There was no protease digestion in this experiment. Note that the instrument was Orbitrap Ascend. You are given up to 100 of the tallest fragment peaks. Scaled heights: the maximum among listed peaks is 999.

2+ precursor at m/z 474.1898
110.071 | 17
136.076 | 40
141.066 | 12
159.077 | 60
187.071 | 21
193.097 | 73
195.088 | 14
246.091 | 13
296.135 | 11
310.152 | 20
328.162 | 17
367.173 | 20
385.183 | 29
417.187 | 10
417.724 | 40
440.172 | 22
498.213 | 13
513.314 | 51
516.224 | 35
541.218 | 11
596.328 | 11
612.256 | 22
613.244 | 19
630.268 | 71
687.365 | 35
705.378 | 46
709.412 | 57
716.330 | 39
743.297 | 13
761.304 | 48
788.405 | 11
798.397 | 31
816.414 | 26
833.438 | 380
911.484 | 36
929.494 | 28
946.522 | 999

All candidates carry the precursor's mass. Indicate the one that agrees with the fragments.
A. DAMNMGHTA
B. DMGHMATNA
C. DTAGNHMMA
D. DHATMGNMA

Answer: A (DAMNMGHTA). Matched b and y fragment ions: 7 for A, 0 for B, 0 for C and 1 for D.

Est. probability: 99%
Annotation:
110.071	imm H
159.077	a2
187.071	b2
193.097	y4(2+)
310.152	y3-18
328.162	y3
367.173	y4-18
385.183	y4
498.213	y5-18
516.224	y5
612.256	y6-18
613.244	y6-17
630.268	y6
743.297	y7-18
761.304	y7